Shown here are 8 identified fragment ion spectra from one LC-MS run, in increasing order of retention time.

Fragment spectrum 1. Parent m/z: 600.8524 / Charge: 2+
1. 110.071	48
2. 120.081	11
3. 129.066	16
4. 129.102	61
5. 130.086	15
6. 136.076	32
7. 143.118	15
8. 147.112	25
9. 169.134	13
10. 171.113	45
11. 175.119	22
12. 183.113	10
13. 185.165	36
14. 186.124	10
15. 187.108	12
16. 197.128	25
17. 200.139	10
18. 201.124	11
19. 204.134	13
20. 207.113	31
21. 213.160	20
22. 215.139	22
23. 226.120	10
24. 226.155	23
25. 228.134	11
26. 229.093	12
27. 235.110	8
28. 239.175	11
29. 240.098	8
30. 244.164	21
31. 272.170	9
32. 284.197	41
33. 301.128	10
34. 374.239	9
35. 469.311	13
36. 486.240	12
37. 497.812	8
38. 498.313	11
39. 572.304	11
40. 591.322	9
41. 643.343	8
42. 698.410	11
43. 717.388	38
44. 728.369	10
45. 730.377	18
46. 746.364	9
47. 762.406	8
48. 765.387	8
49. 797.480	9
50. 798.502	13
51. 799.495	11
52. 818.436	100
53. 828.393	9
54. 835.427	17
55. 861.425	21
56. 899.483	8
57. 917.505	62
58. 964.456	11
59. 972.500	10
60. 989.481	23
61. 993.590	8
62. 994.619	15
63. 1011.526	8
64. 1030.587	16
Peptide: VAIVTGANTGIGK - 99%
Organism: Mus musculus
Fragment matches:
ion	m/z
y1	147.11
y2	204.13
y4	374.24
y8	717.39
y9	818.44
y10	917.51
y11	1030.59
b2	171.11
b3	284.20
y1-H2O	129.10
y1-NH3	130.09
y2-H2O	186.12
y2-NH3	187.11
y6-NH3	572.30
y7-NH3	643.34
a2	143.12
internal GIG	228.13

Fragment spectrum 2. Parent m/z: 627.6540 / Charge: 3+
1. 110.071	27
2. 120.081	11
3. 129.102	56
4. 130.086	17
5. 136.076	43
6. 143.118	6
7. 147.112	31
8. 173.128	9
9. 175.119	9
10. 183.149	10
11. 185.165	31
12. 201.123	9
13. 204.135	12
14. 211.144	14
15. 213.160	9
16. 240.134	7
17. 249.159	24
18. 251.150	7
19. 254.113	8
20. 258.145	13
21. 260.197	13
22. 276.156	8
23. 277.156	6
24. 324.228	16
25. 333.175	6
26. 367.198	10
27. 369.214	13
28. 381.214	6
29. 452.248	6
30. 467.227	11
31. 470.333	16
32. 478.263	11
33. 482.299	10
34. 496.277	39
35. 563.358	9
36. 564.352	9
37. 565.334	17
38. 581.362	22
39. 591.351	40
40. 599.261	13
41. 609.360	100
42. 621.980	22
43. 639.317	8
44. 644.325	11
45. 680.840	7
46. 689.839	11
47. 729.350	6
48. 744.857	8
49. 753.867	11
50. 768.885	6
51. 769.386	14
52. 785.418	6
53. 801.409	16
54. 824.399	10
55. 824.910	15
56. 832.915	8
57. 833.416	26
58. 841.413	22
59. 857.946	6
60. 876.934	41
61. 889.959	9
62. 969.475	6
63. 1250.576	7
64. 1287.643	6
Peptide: KAENTRWDYLTQVEK - 99%
Organism: Mus musculus
Fragment matches:
ion	m/z
y1	147.11
y2	276.16
y13++	841.41
y14++	876.93
b10++	639.32
b11++	689.84
b12++	753.87
y1-H2O	129.10
y1-NH3	130.09
y2-H2O	258.15
b11-H2O++	680.84
b12-H2O++	744.86
p-NH3+++	621.98
imm Y	136.08

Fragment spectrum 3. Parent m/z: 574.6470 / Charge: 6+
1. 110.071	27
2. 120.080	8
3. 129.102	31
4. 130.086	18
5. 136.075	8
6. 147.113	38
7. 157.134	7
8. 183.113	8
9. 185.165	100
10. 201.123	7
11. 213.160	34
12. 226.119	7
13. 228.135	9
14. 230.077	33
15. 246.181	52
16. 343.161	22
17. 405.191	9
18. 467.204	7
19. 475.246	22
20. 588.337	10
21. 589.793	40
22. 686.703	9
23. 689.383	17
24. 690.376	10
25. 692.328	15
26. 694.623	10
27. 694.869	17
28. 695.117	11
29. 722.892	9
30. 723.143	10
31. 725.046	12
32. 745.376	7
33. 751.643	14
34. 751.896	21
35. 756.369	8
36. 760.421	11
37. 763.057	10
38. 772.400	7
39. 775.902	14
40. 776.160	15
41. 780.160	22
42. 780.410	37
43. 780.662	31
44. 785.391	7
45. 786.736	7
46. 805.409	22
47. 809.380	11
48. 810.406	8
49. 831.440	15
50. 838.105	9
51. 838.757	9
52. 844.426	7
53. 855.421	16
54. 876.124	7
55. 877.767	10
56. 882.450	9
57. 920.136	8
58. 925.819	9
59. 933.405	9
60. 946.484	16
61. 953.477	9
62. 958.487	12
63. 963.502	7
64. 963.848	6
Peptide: LVINDLTYHVRPPKRDLLSHEDAATLNDVK - 90%
Organism: Mus musculus
Fragment matches:
ion	m/z
y1	147.11
y2	246.18
y4	475.25
y5	588.34
y6	689.38
y7	760.42
y9	946.48
y24+++	925.82
b2	213.16
y1-H2O	129.10
y1-NH3	130.09
a2	185.17
internal IND	343.16
imm H	110.07
imm Y	136.08

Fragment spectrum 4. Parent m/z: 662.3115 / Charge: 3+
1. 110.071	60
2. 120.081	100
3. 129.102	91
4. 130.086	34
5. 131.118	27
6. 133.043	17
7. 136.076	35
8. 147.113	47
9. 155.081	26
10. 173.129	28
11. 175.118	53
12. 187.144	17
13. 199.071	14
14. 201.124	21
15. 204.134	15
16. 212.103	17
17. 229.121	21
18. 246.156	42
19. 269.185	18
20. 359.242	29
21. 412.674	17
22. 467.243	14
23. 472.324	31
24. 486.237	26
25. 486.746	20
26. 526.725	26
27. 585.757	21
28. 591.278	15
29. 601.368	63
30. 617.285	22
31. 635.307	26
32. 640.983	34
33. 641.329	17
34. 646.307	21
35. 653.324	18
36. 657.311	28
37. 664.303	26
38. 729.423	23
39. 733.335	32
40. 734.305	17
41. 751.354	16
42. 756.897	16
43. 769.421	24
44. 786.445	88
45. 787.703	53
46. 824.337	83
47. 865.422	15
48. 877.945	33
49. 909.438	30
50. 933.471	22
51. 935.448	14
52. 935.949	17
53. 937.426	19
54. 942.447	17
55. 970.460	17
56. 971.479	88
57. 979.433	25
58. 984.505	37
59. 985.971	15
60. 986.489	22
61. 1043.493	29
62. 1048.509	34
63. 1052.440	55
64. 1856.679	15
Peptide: ADRFSSC[Carbamidomethyl]IDM[Oxidation]GQELLAR - 99%
Organism: Mus musculus
Fragment matches:
ion	m/z
y1	175.12
y2	246.16
y3	359.24
y4	472.32
y5	601.37
y6	729.42
y7	786.45
y8	933.47
y8++	467.24
y9	1048.51
b6	664.30
b7	824.34
b7++	412.67
b8	937.43
b9	1052.44
b9++	526.73
y7-NH3	769.42
y9-CH4SO	984.51
p-CH4SO+++	640.98
imm F	120.08
imm C(cam)	133.04

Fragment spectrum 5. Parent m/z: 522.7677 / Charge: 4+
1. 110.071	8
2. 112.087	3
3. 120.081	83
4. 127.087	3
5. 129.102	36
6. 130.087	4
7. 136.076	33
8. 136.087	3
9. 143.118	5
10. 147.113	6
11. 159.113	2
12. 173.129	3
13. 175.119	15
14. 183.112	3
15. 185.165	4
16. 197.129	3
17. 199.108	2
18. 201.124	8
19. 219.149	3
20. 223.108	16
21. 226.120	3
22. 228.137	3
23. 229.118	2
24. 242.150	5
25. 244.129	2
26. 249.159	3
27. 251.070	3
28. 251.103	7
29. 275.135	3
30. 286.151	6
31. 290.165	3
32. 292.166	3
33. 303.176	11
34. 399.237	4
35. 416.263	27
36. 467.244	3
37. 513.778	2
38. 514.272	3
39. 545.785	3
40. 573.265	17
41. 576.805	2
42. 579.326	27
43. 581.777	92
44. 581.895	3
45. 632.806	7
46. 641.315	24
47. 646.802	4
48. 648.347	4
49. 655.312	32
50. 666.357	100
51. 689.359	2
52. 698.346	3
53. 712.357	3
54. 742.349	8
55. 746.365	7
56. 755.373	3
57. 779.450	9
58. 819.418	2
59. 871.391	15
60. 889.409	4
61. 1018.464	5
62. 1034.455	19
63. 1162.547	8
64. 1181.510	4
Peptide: KYEGGRELNDFISYLQR - 99%
Organism: Mus musculus
Fragment matches:
ion	m/z
y1	175.12
y2	303.18
y3	416.26
y4	579.33
y4++	290.17
y5	666.36
y6	779.45
b2	292.17
b8++	467.24
b10	1162.55
b10++	581.78
b11++	655.31
b13++	755.37
y2-NH3	286.15
y3-NH3	399.24
y5-H2O	648.35
b2-NH3	275.14
b10-NH3++	573.27
b11-NH3++	646.80
b13-H2O++	746.37
internal IS-CO	173.13
internal IS-H2O	183.11
internal IS	201.12
internal SY-CO	223.11
internal LQ	242.15
internal SY	251.10
imm R-NH3	112.09
imm F	120.08
imm Y	136.08

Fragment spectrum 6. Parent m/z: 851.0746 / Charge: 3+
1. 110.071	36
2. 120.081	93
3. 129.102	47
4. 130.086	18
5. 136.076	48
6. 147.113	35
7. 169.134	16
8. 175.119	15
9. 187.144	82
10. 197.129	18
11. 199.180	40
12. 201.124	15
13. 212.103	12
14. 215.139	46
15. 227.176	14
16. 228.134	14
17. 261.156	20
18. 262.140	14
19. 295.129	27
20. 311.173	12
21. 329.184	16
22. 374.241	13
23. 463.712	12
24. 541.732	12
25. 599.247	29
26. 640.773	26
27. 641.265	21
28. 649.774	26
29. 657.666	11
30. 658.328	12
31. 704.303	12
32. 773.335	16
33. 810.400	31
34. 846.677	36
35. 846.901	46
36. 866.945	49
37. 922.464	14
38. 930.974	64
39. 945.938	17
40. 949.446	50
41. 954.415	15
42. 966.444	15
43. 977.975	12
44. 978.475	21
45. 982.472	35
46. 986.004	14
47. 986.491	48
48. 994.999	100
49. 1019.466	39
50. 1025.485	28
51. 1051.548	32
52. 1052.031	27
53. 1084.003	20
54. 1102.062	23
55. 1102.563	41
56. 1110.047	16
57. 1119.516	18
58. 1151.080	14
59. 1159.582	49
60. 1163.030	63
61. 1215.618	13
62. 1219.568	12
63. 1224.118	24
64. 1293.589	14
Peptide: LLSAEFLEQHYDRFFSEYEK - 90%
Fragment matches:
ion	m/z
y1	147.11
y7	949.45
y14++	945.94
y15++	1019.47
y16++	1084.00
y17++	1119.52
y18++	1163.03
y19++	1219.57
b2	227.18
y1-H2O	129.10
y1-NH3	130.09
a2	199.18
imm H	110.07
imm F	120.08
imm Y	136.08

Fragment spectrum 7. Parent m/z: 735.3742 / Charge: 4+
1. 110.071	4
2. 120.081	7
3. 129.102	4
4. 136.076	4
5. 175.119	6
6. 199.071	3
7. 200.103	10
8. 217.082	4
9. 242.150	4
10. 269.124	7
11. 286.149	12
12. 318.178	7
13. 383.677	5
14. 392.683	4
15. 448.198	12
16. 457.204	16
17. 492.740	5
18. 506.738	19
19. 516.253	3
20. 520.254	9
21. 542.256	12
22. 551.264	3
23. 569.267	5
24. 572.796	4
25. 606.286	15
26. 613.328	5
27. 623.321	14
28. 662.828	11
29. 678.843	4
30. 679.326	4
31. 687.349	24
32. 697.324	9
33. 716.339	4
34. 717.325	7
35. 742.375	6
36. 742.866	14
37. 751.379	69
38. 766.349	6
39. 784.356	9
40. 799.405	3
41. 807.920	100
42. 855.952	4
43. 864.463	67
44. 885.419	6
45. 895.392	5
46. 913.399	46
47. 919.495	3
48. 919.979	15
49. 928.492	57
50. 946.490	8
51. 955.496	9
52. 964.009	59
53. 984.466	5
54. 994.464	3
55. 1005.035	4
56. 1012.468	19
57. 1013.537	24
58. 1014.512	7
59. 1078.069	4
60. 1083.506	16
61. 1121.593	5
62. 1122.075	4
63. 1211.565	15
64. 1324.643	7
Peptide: ERPGEQSEVAQLIQQTLEQERWQR - 99%
Fragment matches:
ion	m/z
y1	175.12
y7++	516.25
y8++	572.80
y9++	623.32
y10++	687.35
y11++	751.38
y12++	807.92
y13++	864.46
y14++	928.49
y15++	964.01
y16++	1013.54
y17++	1078.07
b2	286.15
b5	569.27
b6	697.32
b7	784.36
b7++	392.68
b8	913.40
b8++	457.20
b9	1012.47
b9++	506.74
b10	1083.51
b10++	542.26
b11	1211.57
b11++	606.29
b12	1324.64
b12++	662.83
y11-H2O++	742.38
y11-NH3++	742.87
y12-NH3++	799.41
y13-NH3++	855.95
y14-NH3++	919.98
y15-NH3++	955.50
y16-NH3++	1005.04
b2-NH3	269.12
b7-H2O	766.35
b7-H2O++	383.68
b8-H2O	895.39
b8-H2O++	448.20
b9-H2O	994.46
internal SE-H2O	199.07
internal AQ	200.10
internal SE	217.08
internal QL	242.15

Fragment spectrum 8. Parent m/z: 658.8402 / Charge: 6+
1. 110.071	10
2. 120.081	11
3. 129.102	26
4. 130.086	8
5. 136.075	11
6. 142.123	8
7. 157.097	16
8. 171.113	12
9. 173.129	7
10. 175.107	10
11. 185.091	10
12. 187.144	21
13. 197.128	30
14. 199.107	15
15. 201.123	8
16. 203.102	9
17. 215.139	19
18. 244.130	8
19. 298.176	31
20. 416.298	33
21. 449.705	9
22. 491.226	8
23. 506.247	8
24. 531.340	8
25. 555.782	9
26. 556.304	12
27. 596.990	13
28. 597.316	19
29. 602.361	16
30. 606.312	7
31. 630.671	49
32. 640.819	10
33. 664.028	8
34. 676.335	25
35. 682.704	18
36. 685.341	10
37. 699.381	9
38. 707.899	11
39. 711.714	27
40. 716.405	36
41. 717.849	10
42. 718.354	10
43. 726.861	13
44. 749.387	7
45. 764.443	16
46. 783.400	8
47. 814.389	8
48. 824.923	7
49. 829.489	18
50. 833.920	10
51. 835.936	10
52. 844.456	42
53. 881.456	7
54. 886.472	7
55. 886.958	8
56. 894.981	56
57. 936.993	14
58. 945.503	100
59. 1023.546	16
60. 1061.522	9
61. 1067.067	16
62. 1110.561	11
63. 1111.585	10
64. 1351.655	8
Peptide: LTTPTYGDLNHLVSATMSGVTTC[Carbamidomethyl]LRFPGQLNADLRK - 90%
Fragment matches:
ion	m/z
y3	416.30
y5	602.36
y6	716.41
y7	829.49
y12++	707.90
y13++	764.44
y14++	844.46
y15++	894.98
y15+++	596.99
y16++	945.50
y16+++	630.67
y18++	1023.55
y18+++	682.70
y19++	1067.07
y19+++	711.71
y33^6	606.31
b2	215.14
y1-H2O	129.10
y1-NH3	130.09
y6-NH3	699.38
y14-NH3++	835.94
y15-NH3++	886.47
y16-NH3++	936.99
b2-H2O	197.13
b3-H2O	298.18
b15-H2O++	783.40
b16-H2O++	833.92
a2	187.14
internal GV	157.10
internal TP-CO	171.11
internal VT-CO	173.13
internal TT-CO	175.11
internal TT-H2O	185.09
internal TP	199.11
internal VT	201.12
internal TT	203.10
internal SGV	244.13
imm H	110.07
imm F	120.08
imm Y	136.08

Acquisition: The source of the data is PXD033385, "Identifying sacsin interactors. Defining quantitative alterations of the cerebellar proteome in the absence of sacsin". Species listed for the study: Homo sapiens and Mus musculus. Sample details: strain: C57BL/6; material: cerebellum; genotype: Sacs knockout; extract: whole tissue lysate (8 M urea); method: Orbitrap Exploris 480. Proteolytic enzyme: trypsin. The fragments were produced by HCD.